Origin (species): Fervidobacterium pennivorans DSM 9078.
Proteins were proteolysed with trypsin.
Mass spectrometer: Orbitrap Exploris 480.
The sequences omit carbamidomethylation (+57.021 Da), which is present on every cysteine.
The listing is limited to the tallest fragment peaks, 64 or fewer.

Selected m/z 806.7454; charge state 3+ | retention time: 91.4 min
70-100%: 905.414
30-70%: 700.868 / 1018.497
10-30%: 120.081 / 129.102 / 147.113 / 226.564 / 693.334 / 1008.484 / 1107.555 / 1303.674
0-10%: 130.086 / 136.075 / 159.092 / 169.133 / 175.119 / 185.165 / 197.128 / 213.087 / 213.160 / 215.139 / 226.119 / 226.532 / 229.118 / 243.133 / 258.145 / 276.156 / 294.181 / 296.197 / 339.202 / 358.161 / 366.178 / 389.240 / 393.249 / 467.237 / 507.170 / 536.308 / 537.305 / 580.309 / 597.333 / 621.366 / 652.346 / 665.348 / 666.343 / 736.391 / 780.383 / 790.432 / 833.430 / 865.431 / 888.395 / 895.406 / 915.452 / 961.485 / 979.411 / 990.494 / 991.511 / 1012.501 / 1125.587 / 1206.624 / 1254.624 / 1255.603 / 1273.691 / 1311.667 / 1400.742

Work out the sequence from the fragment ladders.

Taking the precursor at m/z 806.7454 with its charge of 3+, we get a neutral mass of 2417.214 Da.

y fragments, read from the C-terminus, starting with one water and one proton (19.018):
y1 147.113: +128.095 = K
y2 276.156: +129.043 = E
y3 389.240: +113.084 = L/I
y4 536.308: +147.068 = F
y5 665.348: +129.040 = E
y6 780.383: +115.035 = D
y7 895.406: +115.023 = D
y8 1008.484: +113.078 = L/I
y9 1107.555: +99.071 = V
y10 1206.624: +99.069 = V
y11 1303.674: +97.050 = P
y12 1400.742: +97.068 = P
Going from the last y ion to the whole peptide (MH+): 1017.48 = a gap, not read here

b series | from N-terminus | start H+ (1.007):
b ion 467.237: +466.230 = a gap, not read here
b ion 693.334: +226.097 = a gap (could be E + P, in either order)
b ion 905.414: +212.080 = a gap (could be D + P, in either order)
b ion 1018.497: +113.083 = L/I
b ion 1311.667: +293.170 = a gap (could be H + R, in either order)

These singly charged ions give only part of the sequence: (466.230 Da)(226.097 Da)(212.080 Da)LPPVVLDDEFLEK. L is written for L/I.

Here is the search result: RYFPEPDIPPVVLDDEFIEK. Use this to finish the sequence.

RYF weighs 466.233, for the gap of 466.230.
PE weighs 226.095, for the gap of 226.097.
PD weighs 212.080, for the gap of 212.080.
Its calculated mass is 2417.215 Da, and the precursor gives 2417.214.

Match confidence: 0.99
Ion assignments: y1 +K 147.11, y2 +E 276.16, y3 +I 389.24, y4 +F 536.31, y5 +E 665.35, y6 +D 780.38, y7 +D 895.41, y8 +L 1008.48, y9 +V 1107.56, y10 +V 1206.62, y11 +P 1303.67, y11²⁺ 652.35, y12 +P 1400.74, y12²⁺ 700.87, b3 +RYF 467.24, b5 +PE 693.33, b7 +PD 905.41, b8 +I 1018.50, b11 +PPV 1311.67, y1-H2O 129.10, y1-NH3 130.09, y2-H2O 258.15, b7-NH3 888.40, int(PV-CO) 169.13, int(VL-CO) 185.17, int(PV) 197.13, int(PD) 213.09, int(VL) 213.16, int(IE-CO) 215.14, int(DI) 229.12, int(IE) 243.13, int(PPV) 294.18, int(PVV) 296.20, int(PPVV) 393.25, int(DDEF) 507.17, immonium F 120.08, immonium Y 136.08